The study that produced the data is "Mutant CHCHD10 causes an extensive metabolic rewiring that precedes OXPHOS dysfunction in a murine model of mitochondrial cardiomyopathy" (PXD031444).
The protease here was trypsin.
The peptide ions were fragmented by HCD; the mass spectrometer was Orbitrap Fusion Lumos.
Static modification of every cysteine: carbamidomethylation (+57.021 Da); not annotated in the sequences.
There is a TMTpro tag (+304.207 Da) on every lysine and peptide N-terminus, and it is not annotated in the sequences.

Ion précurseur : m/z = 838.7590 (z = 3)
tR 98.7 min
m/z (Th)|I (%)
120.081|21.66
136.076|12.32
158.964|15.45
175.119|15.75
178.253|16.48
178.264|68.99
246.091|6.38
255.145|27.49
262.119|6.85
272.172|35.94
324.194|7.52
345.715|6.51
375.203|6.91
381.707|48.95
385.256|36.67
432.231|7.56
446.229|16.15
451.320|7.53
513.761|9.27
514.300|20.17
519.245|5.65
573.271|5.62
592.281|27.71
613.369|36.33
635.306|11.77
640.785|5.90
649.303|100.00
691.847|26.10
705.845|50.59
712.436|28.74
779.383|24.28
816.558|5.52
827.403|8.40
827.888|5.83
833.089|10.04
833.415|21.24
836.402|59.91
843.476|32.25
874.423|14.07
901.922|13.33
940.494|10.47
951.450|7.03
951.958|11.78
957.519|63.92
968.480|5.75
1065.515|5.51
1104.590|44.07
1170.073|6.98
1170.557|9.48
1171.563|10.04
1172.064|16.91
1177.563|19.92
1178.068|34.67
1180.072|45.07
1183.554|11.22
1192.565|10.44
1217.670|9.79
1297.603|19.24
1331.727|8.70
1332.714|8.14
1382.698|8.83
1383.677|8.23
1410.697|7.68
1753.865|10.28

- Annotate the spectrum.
  y1	175.119
y2	272.172
y3	385.256
y4	514.300
y5	613.369
y6	712.436
y7	843.476
y8	957.519
y9	1104.590
y10	1217.670
y11	1331.727
b3²⁺	324.194
b4²⁺	381.707
b5²⁺	446.229
b7	1183.554
b7²⁺	592.281
b8	1297.603
b8²⁺	649.303
b9²⁺	705.845
b10²⁺	779.383
b11²⁺	836.402
b12²⁺	901.922
b13²⁺	951.450
b15²⁺	1065.515
y2-NH3	255.145
y8-NH3	940.494
b5-NH3	874.423
b6-NH3²⁺	519.245
b8-NH3²⁺	640.785
b11-H2O²⁺	827.403
b11-NH3²⁺	827.888
prec-NH3³⁺	833.089
int(NM)	246.091
int(FN)	262.119
int(NLF)	375.203
F immonium	120.081
Y immonium	136.076
b13²⁺ 13C	951.958

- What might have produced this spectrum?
  ARN[+0.9840]DEYENLFNMVVEIPR [98%]

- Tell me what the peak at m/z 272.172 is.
  The peak at m/z 272.172 comes from y2, that is, the last 2 residues (PR), charge 1+.